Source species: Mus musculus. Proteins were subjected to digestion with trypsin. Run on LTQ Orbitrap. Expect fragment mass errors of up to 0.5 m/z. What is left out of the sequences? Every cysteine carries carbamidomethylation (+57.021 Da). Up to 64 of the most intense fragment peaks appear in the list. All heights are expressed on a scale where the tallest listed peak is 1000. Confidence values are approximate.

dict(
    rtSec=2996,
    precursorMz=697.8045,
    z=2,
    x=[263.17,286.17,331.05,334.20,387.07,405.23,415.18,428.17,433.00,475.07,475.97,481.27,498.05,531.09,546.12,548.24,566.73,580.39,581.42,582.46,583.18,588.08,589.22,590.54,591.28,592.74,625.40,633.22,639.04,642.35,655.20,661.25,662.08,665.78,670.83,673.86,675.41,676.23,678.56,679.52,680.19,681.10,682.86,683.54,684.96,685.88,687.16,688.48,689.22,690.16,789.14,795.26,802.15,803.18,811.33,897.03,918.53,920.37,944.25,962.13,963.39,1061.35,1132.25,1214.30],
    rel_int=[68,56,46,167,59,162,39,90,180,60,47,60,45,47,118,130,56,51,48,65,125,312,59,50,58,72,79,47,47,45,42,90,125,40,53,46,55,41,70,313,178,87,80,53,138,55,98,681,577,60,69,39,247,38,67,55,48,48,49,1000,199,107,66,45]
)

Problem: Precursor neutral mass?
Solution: 1393.594 Da [(m/z − 1.00728) × 2].

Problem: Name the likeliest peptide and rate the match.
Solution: FDAVCLTCCSR(+6.02)
Confidence: almost certain, 99%
Other contenders: none found

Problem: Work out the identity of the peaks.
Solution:
| m/z | ion |
|---|---|
| 428.17 | y3 +CSR(+6.02) |
| 588.08 | y4 +C |
| 689.22 | y5 +T |
| 802.15 | y6 +L |
| 962.13 | y7 +C |
| 1061.35 | y8 +V |
| 531.09 | y8++ |
| 1132.25 | y9 +A |
| 566.73 | y9++ |
| 334.20 | b3 +FDA |
| 433.00 | b4 +V |
| 1214.30 | b10 |
| 944.25 | y7-H2O |
| 415.18 | b4-H2O |
| 789.14 | b7-H2O |
| 405.23 | a4 |
| 688.48 | parent-H2O++ |
| 589.22 | y4 13C |
| 690.16 | y5 13C |
| 803.18 | y6 13C |

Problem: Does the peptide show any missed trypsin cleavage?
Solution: There are none.

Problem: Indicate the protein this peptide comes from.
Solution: SUMO-activating enzyme subunit 1 (Sae1, Q9R1T2), residues 130 to 140.